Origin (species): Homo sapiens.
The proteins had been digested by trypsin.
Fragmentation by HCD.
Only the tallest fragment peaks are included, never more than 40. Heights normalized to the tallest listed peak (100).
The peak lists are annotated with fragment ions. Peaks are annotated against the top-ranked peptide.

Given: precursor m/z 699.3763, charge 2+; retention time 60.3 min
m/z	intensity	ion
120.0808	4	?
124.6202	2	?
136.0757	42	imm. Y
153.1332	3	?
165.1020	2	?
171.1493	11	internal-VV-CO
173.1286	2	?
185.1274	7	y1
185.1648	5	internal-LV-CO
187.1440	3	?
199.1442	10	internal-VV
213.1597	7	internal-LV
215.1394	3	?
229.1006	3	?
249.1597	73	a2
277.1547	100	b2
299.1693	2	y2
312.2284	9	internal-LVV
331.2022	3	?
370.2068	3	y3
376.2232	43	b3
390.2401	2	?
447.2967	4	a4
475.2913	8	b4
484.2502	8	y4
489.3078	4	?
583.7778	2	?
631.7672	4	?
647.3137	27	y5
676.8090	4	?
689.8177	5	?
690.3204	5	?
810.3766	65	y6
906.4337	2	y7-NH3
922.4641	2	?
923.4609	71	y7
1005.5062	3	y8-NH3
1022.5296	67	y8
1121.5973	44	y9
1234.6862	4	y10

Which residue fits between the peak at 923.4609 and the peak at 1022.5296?
A gap of 99.0687 fits valine (V), residue mass 99.0684.

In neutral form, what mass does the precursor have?
The calculation (m/z − 1.00728) × 2 returns 1396.738 Da.

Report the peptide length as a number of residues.
Its length is 11 residues.

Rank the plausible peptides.
YLVVLYYNANR(+10.01) [confident]

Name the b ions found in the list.
b2, b3 and b4.

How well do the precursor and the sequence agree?
The calculated m/z equals 699.3762; accordingly, the error equals +0.1 ppm.

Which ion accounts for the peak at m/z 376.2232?
The peak at m/z 376.2232 is the ion b3, which here means the first 3 residues (YLV), charge 1+.

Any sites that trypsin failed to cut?
None present.